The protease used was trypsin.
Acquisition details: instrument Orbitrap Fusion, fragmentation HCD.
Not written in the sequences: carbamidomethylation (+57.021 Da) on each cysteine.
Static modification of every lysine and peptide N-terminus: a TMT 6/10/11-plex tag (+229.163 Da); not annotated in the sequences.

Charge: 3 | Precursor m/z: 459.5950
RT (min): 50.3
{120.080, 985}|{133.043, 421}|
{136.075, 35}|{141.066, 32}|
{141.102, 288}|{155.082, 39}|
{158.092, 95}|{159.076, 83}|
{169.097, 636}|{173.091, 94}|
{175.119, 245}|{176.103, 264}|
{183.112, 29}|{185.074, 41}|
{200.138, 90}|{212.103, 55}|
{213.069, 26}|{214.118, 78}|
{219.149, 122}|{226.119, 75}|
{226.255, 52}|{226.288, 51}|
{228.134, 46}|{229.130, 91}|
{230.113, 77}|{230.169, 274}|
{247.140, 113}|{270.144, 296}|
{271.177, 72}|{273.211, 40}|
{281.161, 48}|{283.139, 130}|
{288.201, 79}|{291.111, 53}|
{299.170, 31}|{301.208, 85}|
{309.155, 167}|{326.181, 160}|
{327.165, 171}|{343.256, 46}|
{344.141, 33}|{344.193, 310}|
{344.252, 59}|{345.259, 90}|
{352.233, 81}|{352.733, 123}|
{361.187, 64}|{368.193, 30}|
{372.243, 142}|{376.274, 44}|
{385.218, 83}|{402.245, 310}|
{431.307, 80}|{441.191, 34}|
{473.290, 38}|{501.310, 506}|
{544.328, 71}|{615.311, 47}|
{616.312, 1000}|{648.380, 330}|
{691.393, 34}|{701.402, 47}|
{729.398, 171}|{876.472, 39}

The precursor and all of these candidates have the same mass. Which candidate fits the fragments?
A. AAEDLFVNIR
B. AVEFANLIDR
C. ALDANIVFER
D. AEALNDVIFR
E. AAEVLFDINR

A: AAEDLFVNIR. Matching the b and y ions to the spectrum gives 10 for A, 3 for B, 3 for C, 2 for D and 4 for E.

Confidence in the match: 0.99
Assigned peaks:
imm F: 120.080
y1-NH3: 158.092
y1: 175.119
internal NI-CO: 200.138
internal VN: 214.118
internal NI: 228.134
intact tag: 230.169
y2-NH3: 271.177
a1: 273.211
y2: 288.201
b1: 301.208
a2: 344.252
internal FVN: 361.187
b2: 372.243
y3-NH3: 385.218
y3: 402.245
a3: 473.290
y4: 501.310
b4: 616.312
y5: 648.380
a5: 701.402
b5: 729.398
b6: 876.472